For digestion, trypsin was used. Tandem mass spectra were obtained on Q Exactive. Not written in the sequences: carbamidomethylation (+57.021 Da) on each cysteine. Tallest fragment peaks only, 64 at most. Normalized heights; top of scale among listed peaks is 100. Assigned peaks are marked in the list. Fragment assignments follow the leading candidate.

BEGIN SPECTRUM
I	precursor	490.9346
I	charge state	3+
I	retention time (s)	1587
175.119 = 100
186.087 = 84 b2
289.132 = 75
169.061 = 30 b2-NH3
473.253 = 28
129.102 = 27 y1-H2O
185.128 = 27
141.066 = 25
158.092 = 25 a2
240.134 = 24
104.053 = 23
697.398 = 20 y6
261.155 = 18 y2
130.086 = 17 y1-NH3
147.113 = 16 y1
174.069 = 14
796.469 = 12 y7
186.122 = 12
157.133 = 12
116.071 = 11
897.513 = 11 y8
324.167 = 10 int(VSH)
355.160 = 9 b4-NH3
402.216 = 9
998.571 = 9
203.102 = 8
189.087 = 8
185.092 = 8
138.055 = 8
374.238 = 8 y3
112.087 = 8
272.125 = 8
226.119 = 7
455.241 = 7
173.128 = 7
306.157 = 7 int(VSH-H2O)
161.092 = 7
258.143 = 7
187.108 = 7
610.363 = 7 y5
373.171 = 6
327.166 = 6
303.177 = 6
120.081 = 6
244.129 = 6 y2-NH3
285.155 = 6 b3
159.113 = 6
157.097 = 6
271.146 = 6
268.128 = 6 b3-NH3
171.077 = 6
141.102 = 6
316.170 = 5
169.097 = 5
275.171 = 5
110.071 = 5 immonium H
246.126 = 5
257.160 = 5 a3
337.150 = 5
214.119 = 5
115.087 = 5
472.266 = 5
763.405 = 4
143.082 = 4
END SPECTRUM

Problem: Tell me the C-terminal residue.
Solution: Lysine [K].

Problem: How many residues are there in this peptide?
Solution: The peptide is 14 residues long.

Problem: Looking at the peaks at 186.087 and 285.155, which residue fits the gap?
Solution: Taking the difference yields 99.068, in agreement with valine (V), residue mass 99.068.

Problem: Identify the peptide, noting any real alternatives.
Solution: ANVSTTTVSHVINK
Estimated probability: 99%

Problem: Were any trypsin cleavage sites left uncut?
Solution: There are none.

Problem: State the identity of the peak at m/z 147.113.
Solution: m/z 147.113 is y1: the last residue (K), charge 1+.

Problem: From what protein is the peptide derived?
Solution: HTH-type transcriptional repressor PurR (purR, P0ACP8), residues 11 to 24.

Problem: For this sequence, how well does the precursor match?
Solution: Computed m/z 490.9352, giving -1.2 ppm error.